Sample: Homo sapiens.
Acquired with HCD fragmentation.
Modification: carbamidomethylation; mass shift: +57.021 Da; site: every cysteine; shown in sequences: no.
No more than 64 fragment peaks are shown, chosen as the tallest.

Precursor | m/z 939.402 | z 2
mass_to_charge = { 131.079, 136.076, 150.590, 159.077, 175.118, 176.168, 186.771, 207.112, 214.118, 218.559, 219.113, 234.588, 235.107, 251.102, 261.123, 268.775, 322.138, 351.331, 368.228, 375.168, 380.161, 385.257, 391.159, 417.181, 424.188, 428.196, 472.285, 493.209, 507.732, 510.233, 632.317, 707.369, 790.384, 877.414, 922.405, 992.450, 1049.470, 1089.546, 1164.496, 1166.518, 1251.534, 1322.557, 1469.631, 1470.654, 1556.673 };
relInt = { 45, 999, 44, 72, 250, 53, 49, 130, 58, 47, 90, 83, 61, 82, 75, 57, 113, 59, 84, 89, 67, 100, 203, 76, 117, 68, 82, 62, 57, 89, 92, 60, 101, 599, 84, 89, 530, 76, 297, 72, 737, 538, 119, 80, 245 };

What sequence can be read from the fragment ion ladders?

For precursor m/z 939.402 and charge 2+: neutral mass 1876.789 Da.

For the y series, read from the C-terminus and start from water plus a proton (19.018):
y1 175.118: +156.100 = R
y3 385.257: +210.139 = a mass that would fit L/I + P
y4 472.285: +87.028 = S
y5 632.317: +160.032 = C(+57.02)
y7 790.384: +158.067 = a mass that would fit A + S, or G + T
y8 877.414: +87.030 = S
y9 992.450: +115.036 = D
y10 1049.470: +57.020 = G
y11 1164.496: +115.026 = D
y12 1251.534: +87.038 = S
y13 1322.557: +71.023 = A
y14 1469.631: +147.074 = F
y15 1556.673: +87.042 = S
The last y ion falls 321.12 short of MH+, which corresponds to a stretch that the mass alone does not identify

b ions read from the N-terminal end; the starting point is a proton (1.007):
b2 159.077: +158.070 = a mass that would fit A + S, or G + T
b3 322.138: +163.061 = Y

Together the steps give <gap 158.070>YSFASDGDS<gap 158.067>CS<gap 210.139>R, with each open stretch written as its mass.

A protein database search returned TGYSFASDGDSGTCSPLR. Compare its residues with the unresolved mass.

The gap of 158.070 is TG, calculated 158.069.
The gap of 158.067 is GT, calculated 158.069.
The gap of 210.139 is PL, calculated 210.137.
Whole peptide: calculated 1876.790 Da, measured 1876.789.

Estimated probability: 99%
Assigned peaks: Imm-Y = 136.076; b2 = 159.077; y1 = 175.118; int SF-CO = 207.112; int FA = 219.113; int SF = 235.107; int YS = 251.102; b3 = 322.138; y3-NH3 = 368.228; y3 = 385.257; b4-H2O = 391.159; y4 = 472.285; y5 = 632.317; y7 = 790.384; y8 = 877.414; y9 = 992.450; y10 = 1049.470; y11 = 1164.496; y12 = 1251.534; y13 = 1322.557; y14 = 1469.631; y15 = 1556.673